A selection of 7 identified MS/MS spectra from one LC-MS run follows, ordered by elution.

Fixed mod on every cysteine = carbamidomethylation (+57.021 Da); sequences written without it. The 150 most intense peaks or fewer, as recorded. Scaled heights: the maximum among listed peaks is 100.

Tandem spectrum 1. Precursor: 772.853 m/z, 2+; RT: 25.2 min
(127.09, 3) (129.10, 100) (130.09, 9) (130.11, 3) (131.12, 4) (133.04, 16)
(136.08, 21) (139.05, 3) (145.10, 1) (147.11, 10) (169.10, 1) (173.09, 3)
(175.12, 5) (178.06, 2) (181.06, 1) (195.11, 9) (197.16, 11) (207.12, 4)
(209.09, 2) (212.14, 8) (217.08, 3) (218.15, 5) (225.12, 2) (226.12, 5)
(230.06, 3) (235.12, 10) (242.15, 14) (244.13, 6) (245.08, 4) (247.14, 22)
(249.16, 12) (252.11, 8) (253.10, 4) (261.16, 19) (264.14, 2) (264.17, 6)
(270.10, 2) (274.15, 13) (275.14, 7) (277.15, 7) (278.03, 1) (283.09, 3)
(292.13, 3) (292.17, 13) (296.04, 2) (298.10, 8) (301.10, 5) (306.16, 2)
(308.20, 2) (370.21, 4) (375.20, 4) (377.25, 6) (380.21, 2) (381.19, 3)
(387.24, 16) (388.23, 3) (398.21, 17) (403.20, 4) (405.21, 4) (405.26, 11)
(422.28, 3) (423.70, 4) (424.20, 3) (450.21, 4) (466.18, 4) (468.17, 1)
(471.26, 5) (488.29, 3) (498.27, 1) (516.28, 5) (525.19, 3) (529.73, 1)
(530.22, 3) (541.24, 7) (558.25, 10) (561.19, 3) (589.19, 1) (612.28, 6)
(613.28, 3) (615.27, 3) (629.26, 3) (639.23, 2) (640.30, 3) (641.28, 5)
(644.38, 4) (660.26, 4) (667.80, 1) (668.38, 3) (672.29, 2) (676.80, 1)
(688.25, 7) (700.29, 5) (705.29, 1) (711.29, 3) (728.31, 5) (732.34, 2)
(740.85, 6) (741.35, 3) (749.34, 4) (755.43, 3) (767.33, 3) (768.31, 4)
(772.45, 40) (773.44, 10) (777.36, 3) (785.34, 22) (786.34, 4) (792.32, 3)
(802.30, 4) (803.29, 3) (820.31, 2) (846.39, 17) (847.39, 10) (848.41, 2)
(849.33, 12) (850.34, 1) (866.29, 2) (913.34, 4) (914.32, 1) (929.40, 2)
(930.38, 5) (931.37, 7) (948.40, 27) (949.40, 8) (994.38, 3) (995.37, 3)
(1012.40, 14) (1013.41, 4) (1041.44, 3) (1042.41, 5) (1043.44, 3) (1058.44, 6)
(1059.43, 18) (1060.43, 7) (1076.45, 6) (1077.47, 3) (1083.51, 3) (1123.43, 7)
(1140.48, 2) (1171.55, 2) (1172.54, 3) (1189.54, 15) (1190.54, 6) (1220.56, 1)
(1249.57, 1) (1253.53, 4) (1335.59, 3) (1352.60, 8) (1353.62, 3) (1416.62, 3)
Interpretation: KYLQYGSM[+15.9949]CHNK
How sure: confident
Peak labels: [(147.11, "y(1)"), (261.16, "y(2)"), (398.21, "y(3)"), (558.25, "y(4)"), (792.32, "y(6)"), (849.33, "y(7)"), (1012.40, "y(8)"), (1253.53, "y(10)"), (1416.62, "y(11)"), (292.17, "b(2)"), (129.10, "y(1)-H2O"), (130.09, "y(1)-NH3"), (244.13, "y(2)-NH3"), (380.21, "y(3)-H2O"), (381.19, "y(3)-NH3"), (641.28, "y(5)-CH4SO"), (688.25, "y(5)-NH3"), (728.31, "y(6)-CH4SO"), (785.34, "y(7)-CH4SO"), (948.40, "y(8)-CH4SO"), (994.38, "y(8)-H2O"), (995.37, "y(8)-NH3"), (1076.45, "y(9)-CH4SO"), (1123.43, "y(9)-NH3"), (1189.54, "y(10)-CH4SO"), (1352.60, "y(11)-CH4SO"), (700.29, "y(11)-NH3^2"), (274.15, "b(2)-H2O"), (275.14, "b(2)-NH3"), (387.24, "b(3)-H2O"), (516.28, "b(4)-NH3"), (264.17, "a(2)"), (377.25, "a(3)"), (740.85, "p-CH4SO^2"), (405.21, "internal YLQ"), (133.04, "imm C(cam)"), (136.08, "imm Y"), (130.11, "y(1)-H2O+i"), (741.35, "p-CH4SO^2+i"), (786.34, "y(7)-CH4SO+i"), (850.34, "y(7)+i"), (949.40, "y(8)-CH4SO+i"), (1190.54, "y(10)-CH4SO+i")]

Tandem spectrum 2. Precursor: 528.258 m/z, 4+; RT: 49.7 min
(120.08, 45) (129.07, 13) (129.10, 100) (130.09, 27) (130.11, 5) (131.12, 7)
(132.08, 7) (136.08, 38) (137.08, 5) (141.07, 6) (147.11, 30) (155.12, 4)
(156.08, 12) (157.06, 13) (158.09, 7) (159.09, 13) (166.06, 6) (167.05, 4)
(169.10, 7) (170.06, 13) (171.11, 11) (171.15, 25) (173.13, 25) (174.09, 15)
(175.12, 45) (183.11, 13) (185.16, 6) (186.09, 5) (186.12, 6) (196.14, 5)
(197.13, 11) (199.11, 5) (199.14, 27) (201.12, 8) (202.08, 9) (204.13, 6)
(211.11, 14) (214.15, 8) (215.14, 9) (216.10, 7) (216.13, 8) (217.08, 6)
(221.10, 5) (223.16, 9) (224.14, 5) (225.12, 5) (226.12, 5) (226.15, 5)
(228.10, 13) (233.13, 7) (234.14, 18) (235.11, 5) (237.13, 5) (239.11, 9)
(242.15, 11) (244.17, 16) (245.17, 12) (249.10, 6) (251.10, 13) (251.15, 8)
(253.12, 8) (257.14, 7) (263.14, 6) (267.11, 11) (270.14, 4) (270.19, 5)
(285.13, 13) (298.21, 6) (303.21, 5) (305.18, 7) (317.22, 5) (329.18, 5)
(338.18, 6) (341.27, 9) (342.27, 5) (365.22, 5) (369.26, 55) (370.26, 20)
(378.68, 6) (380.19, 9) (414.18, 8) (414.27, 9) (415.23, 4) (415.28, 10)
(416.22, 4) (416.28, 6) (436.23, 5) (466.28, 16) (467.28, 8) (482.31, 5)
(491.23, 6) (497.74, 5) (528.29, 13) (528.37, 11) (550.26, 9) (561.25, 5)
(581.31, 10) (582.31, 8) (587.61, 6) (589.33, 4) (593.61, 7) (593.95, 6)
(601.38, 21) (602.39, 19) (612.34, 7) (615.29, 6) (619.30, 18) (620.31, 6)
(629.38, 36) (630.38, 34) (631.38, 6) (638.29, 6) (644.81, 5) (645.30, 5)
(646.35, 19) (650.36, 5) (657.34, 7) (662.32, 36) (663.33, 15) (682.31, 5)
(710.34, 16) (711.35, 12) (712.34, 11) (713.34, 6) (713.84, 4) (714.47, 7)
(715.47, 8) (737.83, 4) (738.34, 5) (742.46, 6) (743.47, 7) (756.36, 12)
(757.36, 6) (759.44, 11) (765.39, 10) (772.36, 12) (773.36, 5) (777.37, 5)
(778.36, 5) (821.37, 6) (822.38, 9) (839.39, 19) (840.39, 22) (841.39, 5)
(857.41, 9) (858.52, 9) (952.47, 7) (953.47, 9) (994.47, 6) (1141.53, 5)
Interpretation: NSLQIEHFFHTHGEQASK
How sure: confident
Peak labels: [(147.11, "y(1)"), (234.14, "y(2)"), (305.18, "y(3)"), (619.30, "y(6)"), (756.36, "y(7)"), (378.68, "y(7)^2"), (857.41, "y(8)"), (994.47, "y(9)"), (497.74, "y(9)^2"), (1141.53, "y(10)"), (644.81, "y(11)^2"), (713.34, "y(12)^2"), (202.08, "b(2)"), (839.39, "b(14)^2"), (129.10, "y(1)-H2O"), (130.09, "y(1)-NH3"), (216.13, "y(2)-H2O"), (415.23, "y(4)-H2O"), (416.22, "y(4)-NH3"), (840.39, "y(8)-NH3"), (550.26, "b(9)-NH3^2"), (174.09, "a(2)"), (329.18, "internal SLQ"), (380.19, "internal IEH"), (414.18, "internal EHF"), (120.08, "imm F"), (130.11, "y(1)-H2O+i"), (620.31, "y(6)+i"), (645.30, "y(11)^2+i"), (713.84, "y(12)^2+i"), (757.36, "y(7)+i"), (841.39, "y(8)-NH3+i")]
Likely co-fragmented peptide: RLVPYLEEDYKR, charge 3, m/z 527.62; its peaks: y(1) 175.12, b(2) 270.19, y(2) 303.21, b(3) 369.26, y(3) 466.28, y(4) 581.31, b(5) 629.38, y(5) 710.34, b(6) 742.46, y(7) 952.47

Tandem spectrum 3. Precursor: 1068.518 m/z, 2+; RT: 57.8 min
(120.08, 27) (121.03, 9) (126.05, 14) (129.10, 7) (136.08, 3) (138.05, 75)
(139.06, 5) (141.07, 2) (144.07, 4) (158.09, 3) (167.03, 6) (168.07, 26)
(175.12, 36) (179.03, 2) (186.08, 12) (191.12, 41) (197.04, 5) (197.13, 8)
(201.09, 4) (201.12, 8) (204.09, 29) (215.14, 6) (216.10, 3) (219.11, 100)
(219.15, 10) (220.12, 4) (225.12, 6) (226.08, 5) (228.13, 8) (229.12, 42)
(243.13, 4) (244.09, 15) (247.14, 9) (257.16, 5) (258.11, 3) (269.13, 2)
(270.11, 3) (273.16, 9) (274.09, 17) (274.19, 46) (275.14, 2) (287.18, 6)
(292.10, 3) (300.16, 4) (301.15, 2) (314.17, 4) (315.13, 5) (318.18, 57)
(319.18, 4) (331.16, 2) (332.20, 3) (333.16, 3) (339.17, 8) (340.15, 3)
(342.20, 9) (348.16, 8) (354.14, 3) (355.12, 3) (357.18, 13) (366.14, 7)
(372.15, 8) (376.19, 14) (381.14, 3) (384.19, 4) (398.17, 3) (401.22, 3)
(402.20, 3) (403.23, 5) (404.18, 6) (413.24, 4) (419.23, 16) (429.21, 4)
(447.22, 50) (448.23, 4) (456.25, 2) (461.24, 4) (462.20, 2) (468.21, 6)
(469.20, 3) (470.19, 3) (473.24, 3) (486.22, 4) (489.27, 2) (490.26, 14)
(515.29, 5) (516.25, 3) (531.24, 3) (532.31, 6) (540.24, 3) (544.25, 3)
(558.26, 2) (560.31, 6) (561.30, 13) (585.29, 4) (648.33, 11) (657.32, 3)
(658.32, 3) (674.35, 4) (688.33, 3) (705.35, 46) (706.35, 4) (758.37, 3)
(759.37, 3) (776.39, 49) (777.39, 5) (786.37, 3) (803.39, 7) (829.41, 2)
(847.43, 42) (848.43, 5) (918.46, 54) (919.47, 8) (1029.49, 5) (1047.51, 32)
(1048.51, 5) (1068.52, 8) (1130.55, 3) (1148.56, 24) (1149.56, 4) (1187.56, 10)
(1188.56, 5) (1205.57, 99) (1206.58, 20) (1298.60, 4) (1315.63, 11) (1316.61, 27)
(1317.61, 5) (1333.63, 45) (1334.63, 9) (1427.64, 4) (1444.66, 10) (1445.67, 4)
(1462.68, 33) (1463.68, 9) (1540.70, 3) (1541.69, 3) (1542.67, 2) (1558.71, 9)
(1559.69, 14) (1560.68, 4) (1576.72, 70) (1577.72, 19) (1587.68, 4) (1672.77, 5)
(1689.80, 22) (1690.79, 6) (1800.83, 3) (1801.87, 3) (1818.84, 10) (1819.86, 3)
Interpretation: AFVEINEQGTEAAAGSASEVR
How sure: confident
Peak labels: [(175.12, "y(1)"), (274.19, "y(2)"), (403.23, "y(3)"), (490.26, "y(4)"), (561.30, "y(5)"), (648.33, "y(6)"), (705.35, "y(7)"), (776.39, "y(8)"), (847.43, "y(9)"), (918.46, "y(10)"), (1047.51, "y(11)"), (1148.56, "y(12)"), (1205.57, "y(13)"), (1333.63, "y(14)"), (1462.68, "y(15)"), (1576.72, "y(16)"), (1689.80, "y(17)"), (1818.84, "y(18)"), (219.11, "b(2)"), (318.18, "b(3)"), (447.22, "b(4)"), (560.31, "b(5)"), (674.35, "b(6)"), (803.39, "b(7)"), (158.09, "y(1)-NH3"), (257.16, "y(2)-NH3"), (473.24, "y(4)-NH3"), (688.33, "y(7)-NH3"), (829.41, "y(9)-H2O"), (1029.49, "y(11)-H2O"), (1130.55, "y(12)-H2O"), (1187.56, "y(13)-H2O"), (1315.63, "y(14)-H2O"), (1316.61, "y(14)-NH3"), (658.32, "y(14)-H2O^2"), (1444.66, "y(15)-H2O"), (1559.69, "y(16)-NH3"), (1672.77, "y(17)-NH3"), (1800.83, "y(18)-H2O"), (429.21, "b(4)-H2O"), (657.32, "b(6)-NH3"), (786.37, "b(7)-NH3"), (1558.71, "b(16)-NH3"), (191.12, "a(2)"), (419.23, "a(4)"), (532.31, "a(5)"), (1068.52, "p^2"), (201.09, "internal EA"), (201.12, "internal VE-CO"), (215.14, "internal EI-CO"), (216.10, "internal AGS"), (219.15, "internal FV-CO"), (225.12, "internal EI-H2O"), (226.08, "internal NE-H2O"), (228.13, "internal IN"), (229.12, "internal VE"), (243.13, "internal EI"), (244.09, "internal NE"), (247.14, "internal FV"), (258.11, "internal EQ"), (315.13, "internal EQG"), (339.17, "internal EIN-H2O"), (342.20, "internal VEI"), (354.14, "internal NEQ-H2O"), (357.18, "internal EIN"), (372.15, "internal NEQ"), (376.19, "internal FVE"), (486.22, "internal EINE"), (489.27, "internal FVEI"), (120.08, "imm F"), (220.12, "b(2)+i"), (319.18, "b(3)+i"), (448.23, "b(4)+i"), (777.39, "y(8)+i"), (848.43, "y(9)+i"), (919.47, "y(10)+i"), (1048.51, "y(11)+i"), (1149.56, "y(12)+i"), (1188.56, "y(13)-H2O+i"), (1206.58, "y(13)+i"), (1317.61, "y(14)-NH3+i"), (1334.63, "y(14)+i"), (1445.67, "y(15)-H2O+i"), (1463.68, "y(15)+i"), (1577.72, "y(16)+i"), (1690.79, "y(17)+i"), (1819.86, "y(18)+i")]

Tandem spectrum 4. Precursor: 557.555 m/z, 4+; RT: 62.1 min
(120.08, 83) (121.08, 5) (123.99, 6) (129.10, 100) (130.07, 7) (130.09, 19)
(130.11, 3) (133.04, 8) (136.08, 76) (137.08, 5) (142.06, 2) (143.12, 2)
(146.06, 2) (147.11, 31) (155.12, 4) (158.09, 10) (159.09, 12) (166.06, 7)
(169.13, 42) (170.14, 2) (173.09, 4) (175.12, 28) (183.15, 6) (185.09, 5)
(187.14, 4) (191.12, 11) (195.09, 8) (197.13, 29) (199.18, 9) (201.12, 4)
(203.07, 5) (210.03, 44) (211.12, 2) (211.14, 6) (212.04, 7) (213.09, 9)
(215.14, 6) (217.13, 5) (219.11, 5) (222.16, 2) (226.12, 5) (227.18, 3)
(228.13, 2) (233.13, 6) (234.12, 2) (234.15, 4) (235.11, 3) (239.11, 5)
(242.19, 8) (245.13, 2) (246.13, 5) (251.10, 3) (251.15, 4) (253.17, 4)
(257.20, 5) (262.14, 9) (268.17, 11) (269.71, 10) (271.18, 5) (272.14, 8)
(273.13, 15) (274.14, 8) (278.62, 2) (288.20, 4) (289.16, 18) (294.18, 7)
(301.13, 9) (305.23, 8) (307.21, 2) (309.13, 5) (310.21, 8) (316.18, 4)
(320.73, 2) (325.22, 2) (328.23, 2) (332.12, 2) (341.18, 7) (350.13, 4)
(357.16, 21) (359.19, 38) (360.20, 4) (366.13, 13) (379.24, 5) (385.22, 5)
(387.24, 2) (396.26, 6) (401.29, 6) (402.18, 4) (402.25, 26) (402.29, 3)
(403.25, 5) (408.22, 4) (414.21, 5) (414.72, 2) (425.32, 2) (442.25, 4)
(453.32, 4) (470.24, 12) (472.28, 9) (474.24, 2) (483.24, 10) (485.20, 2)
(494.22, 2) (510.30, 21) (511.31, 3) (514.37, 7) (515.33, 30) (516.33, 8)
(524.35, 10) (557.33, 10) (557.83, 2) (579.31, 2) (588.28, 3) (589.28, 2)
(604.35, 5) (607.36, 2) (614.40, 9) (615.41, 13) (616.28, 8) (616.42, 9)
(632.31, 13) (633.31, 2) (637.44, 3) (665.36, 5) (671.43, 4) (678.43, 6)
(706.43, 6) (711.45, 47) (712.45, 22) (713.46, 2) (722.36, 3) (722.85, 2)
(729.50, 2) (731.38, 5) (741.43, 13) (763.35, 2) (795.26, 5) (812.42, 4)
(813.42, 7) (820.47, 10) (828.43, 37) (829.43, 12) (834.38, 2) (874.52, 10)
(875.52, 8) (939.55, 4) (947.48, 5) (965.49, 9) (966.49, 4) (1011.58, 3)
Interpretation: LKKPVAFSDYIHPVCLPDK
How sure: confident
Peak labels: [(147.11, "y(1)"), (262.14, "y(2)"), (359.19, "y(3)"), (472.28, "y(4)"), (632.31, "y(5)"), (731.38, "y(6)"), (828.43, "y(7)"), (965.49, "y(8)"), (483.24, "y(8)^2"), (242.19, "b(2)"), (637.44, "b(6)"), (129.10, "y(1)-H2O"), (130.09, "y(1)-NH3"), (341.18, "y(3)-H2O"), (947.48, "y(8)-H2O"), (474.24, "y(8)-H2O^2"), (268.17, "internal PVA"), (325.22, "internal KPV"), (332.12, "internal FSD-H2O"), (350.13, "internal FSD"), (357.16, "internal PVC"), (366.13, "internal SDY"), (396.26, "internal KPVA"), (414.21, "internal YIH"), (470.24, "internal PVCL"), (494.22, "internal HPVC"), (120.08, "imm F"), (133.04, "imm C(cam)"), (136.08, "imm Y"), (121.08, "imm F+i"), (130.11, "y(1)-H2O+i"), (137.08, "imm Y+i"), (360.20, "y(3)+i"), (633.31, "y(5)+i"), (829.43, "y(7)+i"), (966.49, "y(8)+i")]

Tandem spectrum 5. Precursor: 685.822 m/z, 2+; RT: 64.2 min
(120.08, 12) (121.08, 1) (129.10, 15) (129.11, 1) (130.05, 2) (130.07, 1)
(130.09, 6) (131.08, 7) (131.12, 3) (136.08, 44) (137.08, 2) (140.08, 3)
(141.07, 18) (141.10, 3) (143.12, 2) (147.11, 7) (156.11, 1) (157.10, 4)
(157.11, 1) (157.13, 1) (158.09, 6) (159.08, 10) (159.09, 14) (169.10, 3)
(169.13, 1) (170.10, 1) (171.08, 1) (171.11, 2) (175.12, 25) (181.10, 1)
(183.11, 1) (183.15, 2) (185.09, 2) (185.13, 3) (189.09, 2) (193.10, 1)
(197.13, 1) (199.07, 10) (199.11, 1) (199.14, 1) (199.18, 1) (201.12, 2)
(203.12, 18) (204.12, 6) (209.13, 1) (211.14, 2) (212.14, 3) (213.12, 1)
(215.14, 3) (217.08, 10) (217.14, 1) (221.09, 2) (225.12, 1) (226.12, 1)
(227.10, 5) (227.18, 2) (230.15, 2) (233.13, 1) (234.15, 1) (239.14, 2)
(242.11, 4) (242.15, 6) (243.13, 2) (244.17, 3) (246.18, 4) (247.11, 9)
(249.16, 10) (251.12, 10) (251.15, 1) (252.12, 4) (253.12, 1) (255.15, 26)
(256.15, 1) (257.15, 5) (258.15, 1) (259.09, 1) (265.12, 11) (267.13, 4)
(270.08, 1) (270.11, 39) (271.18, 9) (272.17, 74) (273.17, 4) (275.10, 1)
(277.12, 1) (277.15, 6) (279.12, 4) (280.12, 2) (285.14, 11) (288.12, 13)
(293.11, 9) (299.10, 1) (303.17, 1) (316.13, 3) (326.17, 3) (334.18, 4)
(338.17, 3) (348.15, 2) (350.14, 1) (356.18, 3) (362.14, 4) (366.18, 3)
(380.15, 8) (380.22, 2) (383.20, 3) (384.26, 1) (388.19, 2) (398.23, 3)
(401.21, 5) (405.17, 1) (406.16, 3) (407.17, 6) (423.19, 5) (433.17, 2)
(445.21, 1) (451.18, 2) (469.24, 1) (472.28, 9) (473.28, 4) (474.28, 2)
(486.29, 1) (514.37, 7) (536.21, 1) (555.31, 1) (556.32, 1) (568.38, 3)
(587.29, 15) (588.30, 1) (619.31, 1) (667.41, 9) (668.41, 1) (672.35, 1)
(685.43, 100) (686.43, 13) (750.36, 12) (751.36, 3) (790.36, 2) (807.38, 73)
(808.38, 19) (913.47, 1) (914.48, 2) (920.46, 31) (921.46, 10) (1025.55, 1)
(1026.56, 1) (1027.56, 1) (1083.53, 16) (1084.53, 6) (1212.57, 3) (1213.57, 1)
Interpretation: ASEYLGYWEPR
How sure: confident
Peak labels: [(175.12, "y(1)"), (272.17, "y(2)"), (401.21, "y(3)"), (587.29, "y(4)"), (750.36, "y(5)"), (807.38, "y(6)"), (920.46, "y(7)"), (1083.53, "y(8)"), (1212.57, "y(9)"), (159.08, "b(2)"), (288.12, "b(3)"), (451.18, "b(4)"), (157.11, "y(1)-H2O"), (158.09, "y(1)-NH3"), (255.15, "y(2)-NH3"), (383.20, "y(3)-H2O"), (141.07, "b(2)-H2O"), (270.11, "b(3)-H2O"), (433.17, "b(4)-H2O"), (131.08, "a(2)"), (423.19, "a(4)"), (143.12, "internal LG-CO"), (171.11, "internal LG"), (189.09, "internal SE-CO"), (193.10, "internal GY-CO"), (199.07, "internal SE-H2O"), (199.11, "internal EP-CO"), (217.08, "internal SE"), (221.09, "internal GY"), (227.10, "internal EP"), (249.16, "internal YL-CO"), (265.12, "internal EY-CO"), (275.10, "internal EY-H2O"), (277.15, "internal YL"), (293.11, "internal EY"), (316.13, "internal WE"), (334.18, "internal YLG"), (362.14, "internal SEY-H2O"), (380.15, "internal SEY"), (407.17, "internal GYW"), (536.21, "internal GYWE"), (129.11, "imm R"), (136.08, "imm Y"), (159.09, "imm W"), (137.08, "imm Y+i"), (256.15, "y(2)-NH3+i"), (273.17, "y(2)+i"), (588.30, "y(4)+i"), (751.36, "y(5)+i"), (808.38, "y(6)+i"), (921.46, "y(7)+i"), (1084.53, "y(8)+i"), (1213.57, "y(9)+i")]

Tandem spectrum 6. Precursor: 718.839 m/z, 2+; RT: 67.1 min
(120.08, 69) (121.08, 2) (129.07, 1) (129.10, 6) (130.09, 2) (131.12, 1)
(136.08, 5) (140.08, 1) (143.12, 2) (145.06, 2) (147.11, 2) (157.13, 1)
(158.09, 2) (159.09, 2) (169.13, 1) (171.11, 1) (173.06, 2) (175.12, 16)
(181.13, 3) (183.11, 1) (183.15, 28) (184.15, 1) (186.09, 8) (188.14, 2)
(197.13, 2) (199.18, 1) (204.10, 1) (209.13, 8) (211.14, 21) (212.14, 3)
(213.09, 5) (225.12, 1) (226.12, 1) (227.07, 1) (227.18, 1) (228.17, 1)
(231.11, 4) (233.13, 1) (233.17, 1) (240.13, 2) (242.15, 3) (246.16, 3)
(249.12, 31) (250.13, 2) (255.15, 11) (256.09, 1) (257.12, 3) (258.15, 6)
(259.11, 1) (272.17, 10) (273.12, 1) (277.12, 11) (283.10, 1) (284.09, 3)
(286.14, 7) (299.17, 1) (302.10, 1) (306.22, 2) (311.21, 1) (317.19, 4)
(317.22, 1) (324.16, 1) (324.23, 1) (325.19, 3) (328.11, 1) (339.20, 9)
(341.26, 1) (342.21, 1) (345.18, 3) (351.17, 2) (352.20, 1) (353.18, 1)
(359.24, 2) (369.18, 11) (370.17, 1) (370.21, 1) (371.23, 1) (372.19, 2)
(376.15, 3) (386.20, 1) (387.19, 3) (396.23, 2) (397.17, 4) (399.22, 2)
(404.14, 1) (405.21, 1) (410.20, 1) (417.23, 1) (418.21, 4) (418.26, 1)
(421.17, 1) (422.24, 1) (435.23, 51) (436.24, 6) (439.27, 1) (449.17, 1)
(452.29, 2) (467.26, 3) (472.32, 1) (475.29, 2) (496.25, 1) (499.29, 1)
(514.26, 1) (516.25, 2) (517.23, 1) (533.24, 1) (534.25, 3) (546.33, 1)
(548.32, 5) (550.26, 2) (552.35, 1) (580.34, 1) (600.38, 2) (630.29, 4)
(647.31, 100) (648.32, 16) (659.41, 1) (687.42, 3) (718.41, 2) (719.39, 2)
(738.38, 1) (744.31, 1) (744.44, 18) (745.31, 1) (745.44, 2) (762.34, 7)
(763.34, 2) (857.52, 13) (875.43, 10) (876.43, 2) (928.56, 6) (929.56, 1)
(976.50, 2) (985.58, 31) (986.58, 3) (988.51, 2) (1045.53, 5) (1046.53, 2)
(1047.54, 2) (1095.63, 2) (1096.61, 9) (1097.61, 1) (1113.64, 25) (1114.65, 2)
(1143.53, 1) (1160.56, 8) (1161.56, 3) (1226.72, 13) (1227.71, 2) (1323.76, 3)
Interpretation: FEDGILDPDYPR
How sure: confident
Peak labels: [(175.12, "y(1)"), (272.17, "y(2)"), (435.23, "y(3)"), (550.26, "y(4)"), (647.31, "y(5)"), (762.34, "y(6)"), (875.43, "y(7)"), (988.51, "y(8)"), (1045.53, "y(9)"), (1160.56, "y(10)"), (277.12, "b(2)"), (449.17, "b(4)"), (158.09, "y(1)-NH3"), (255.15, "y(2)-NH3"), (417.23, "y(3)-H2O"), (418.21, "y(3)-NH3"), (533.24, "y(4)-NH3"), (630.29, "y(5)-NH3"), (745.31, "y(6)-NH3"), (1143.53, "y(10)-NH3"), (259.11, "b(2)-H2O"), (249.12, "a(2)"), (421.17, "a(4)"), (143.12, "internal GI-CO"), (145.06, "internal DG-CO"), (171.11, "internal GI"), (173.06, "internal DG"), (199.18, "internal IL-CO"), (213.09, "internal DP"), (227.18, "internal IL"), (284.09, "internal EDG-H2O"), (286.14, "internal DGI"), (302.10, "internal EDG"), (328.11, "internal DPD"), (376.15, "internal PDY"), (120.08, "imm F"), (136.08, "imm Y"), (121.08, "imm F+i"), (250.13, "a(2)+i"), (436.24, "y(3)+i"), (648.32, "y(5)+i"), (763.34, "y(6)+i"), (876.43, "y(7)+i"), (1046.53, "y(9)+i"), (1047.54, "y(9)+2i"), (1161.56, "y(10)+i")]
Likely co-fragmented peptide: IPIQGAIGSQIIAR, charge 2, m/z 718.93; its peaks: b(2) 211.14, y(2) 246.16, b(3) 324.23, y(3) 359.24, b(4) 452.29, y(4) 472.32, b(6) 580.34, y(5) 600.38, y(6) 687.42, y(7) 744.44, y(8) 857.52, y(9) 928.56, y(10) 985.58, y(11) 1113.64, y(12) 1226.72

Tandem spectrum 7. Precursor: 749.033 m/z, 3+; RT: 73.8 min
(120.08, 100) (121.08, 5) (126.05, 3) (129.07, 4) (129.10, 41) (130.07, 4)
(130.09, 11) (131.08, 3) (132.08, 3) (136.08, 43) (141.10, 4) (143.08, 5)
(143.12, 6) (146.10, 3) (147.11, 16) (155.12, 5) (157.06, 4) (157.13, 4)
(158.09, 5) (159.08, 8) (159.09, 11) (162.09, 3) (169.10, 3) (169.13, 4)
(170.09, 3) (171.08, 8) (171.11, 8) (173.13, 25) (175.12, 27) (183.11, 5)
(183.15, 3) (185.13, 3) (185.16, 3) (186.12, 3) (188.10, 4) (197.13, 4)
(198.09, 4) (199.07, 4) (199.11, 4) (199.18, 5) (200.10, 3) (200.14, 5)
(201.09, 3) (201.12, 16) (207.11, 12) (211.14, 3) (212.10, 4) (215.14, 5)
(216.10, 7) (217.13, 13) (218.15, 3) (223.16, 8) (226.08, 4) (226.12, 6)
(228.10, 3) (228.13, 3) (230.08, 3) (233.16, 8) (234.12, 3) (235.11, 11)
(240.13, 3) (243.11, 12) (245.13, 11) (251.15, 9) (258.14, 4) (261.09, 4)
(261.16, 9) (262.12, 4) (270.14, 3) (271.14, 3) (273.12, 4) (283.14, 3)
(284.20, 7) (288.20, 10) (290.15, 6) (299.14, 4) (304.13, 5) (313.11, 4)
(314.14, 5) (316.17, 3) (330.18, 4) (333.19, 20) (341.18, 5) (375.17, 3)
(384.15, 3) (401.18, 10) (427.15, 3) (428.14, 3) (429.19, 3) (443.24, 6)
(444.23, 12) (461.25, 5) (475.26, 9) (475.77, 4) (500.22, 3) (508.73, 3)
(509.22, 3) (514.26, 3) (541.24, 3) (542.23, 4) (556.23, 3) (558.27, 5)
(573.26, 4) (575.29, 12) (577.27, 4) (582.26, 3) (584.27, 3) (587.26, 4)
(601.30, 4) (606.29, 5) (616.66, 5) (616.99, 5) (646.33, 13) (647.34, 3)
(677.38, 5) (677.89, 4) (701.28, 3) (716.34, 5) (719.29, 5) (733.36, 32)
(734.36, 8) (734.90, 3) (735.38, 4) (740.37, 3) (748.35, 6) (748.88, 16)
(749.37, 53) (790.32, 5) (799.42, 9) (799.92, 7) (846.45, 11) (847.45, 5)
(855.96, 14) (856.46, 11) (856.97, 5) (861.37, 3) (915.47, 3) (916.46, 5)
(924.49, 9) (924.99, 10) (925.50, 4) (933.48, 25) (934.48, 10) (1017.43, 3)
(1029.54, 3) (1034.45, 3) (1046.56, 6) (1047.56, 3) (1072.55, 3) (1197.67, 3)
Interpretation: ESNNKYAASSFLSLSANQWK
How sure: confident
Peak labels: [(147.11, "y(1)"), (333.19, "y(2)"), (461.25, "y(3)"), (575.29, "y(4)"), (646.33, "y(5)"), (733.36, "y(6)"), (846.45, "y(7)"), (933.48, "y(8)"), (1046.56, "y(9)"), (573.26, "b(5)"), (129.10, "y(1)-H2O"), (130.09, "y(1)-NH3"), (316.17, "y(2)-NH3"), (443.24, "y(3)-H2O"), (444.23, "y(3)-NH3"), (558.27, "y(4)-NH3"), (716.34, "y(6)-NH3"), (915.47, "y(8)-H2O"), (916.46, "y(8)-NH3"), (1029.54, "y(9)-NH3"), (199.07, "b(2)-H2O"), (313.11, "b(3)-H2O"), (427.15, "b(4)-H2O"), (428.14, "b(4)-NH3"), (556.23, "b(5)-NH3"), (861.37, "b(8)-NH3"), (1034.45, "b(10)-H2O"), (131.08, "internal AS-CO"), (143.08, "internal AA"), (159.08, "internal AS"), (173.13, "internal LS-CO"), (183.11, "internal LS-H2O"), (201.12, "internal LS"), (207.11, "internal YA-CO"), (233.16, "internal FL-CO"), (235.11, "internal YA"), (243.11, "internal NQ"), (261.16, "internal FL"), (273.12, "internal SAN"), (314.14, "internal ANQ"), (401.18, "internal SANQ"), (429.19, "internal NQW"), (120.08, "imm F"), (136.08, "imm Y"), (159.09, "imm W"), (121.08, "imm F+i"), (734.36, "y(6)+i"), (847.45, "y(7)+i"), (934.48, "y(8)+i"), (1047.56, "y(9)+i")]

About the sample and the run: Protease: trypsin. The instrument used was Q Exactive.